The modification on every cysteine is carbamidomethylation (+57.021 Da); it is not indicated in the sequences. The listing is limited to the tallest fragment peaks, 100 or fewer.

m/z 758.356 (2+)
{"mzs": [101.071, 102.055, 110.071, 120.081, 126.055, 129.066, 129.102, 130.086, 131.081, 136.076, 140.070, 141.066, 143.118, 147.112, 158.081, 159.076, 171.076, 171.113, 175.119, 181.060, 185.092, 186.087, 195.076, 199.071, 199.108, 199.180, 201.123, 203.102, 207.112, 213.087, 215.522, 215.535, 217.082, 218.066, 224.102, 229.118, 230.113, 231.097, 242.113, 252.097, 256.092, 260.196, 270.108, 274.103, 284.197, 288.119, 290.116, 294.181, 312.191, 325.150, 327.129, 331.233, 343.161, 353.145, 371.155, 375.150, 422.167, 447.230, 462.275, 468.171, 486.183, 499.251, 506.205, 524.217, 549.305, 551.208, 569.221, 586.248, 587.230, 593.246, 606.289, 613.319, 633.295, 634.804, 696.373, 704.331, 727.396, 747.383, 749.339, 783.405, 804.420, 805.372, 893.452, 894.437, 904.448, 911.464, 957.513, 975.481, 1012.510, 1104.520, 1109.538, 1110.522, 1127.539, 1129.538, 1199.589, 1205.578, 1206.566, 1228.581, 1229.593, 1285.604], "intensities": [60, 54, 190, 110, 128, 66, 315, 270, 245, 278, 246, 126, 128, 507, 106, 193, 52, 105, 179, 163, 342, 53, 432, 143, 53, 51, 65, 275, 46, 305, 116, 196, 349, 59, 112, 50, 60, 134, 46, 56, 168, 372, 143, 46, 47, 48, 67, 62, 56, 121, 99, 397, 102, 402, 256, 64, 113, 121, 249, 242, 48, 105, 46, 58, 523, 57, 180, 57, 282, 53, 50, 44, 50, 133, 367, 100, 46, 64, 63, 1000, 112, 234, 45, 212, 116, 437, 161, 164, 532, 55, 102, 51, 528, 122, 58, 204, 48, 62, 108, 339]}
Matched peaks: 147.112 is y1 +K | 260.196 is y2 +L | 331.233 is y3 +A | 462.275 is y4 +M | 549.305 is y5 +S | 696.373 is y6 +F | 783.405 is y7 +S | 911.464 is y8 +Q | 1012.510 is y9 +T | 1127.539 is y10 +D | 1228.581 is y11 +T | 1285.604 is y12 +G | 231.097 is b2 +ET | 288.119 is b3 +G | 129.102 is y1-H2O | 130.086 is y1-NH3 | 893.452 is y8-H2O | 894.437 is y8-NH3 | 447.230 is y8-H2O^2 | 213.087 is b2-H2O | 270.108 is b3-H2O | 371.155 is b4-H2O | 486.183 is b5-H2O | 587.230 is b6-H2O | 102.055 is a1 | 203.102 is a2 | 131.081 is int TG-CO | 141.066 is int TG-H2O | 159.076 is int TG | 199.071 is int TD-H2O | 217.082 is int TD | 230.113 is int TQ | 256.092 is int GTD-H2O | 274.103 is int GTD | 290.116 is int SMA | 375.150 is int TGTD | 101.071 is imm Q | 120.081 is imm F
Match: ETGTDTQSFSMALK
Probability correct: 0.99
Modifications: none
Theoretical neutral mass: 1514.6923 Da

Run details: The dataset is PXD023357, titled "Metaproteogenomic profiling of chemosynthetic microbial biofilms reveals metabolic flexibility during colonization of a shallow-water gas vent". The sample: organism: microbial mat metagenome (Epsilon- and Gammaproteobacteria); material: filamentous microbial biofilm; setting: shallow-water marine gas vent, about 3 m depth; extract: total protein, Laemmli buffer and urea, in-gel trypsin digest; method: label-free nanoLC-MS/MS, C18, Q Exactive HF, data-dependent acquisition. Digested with trypsin.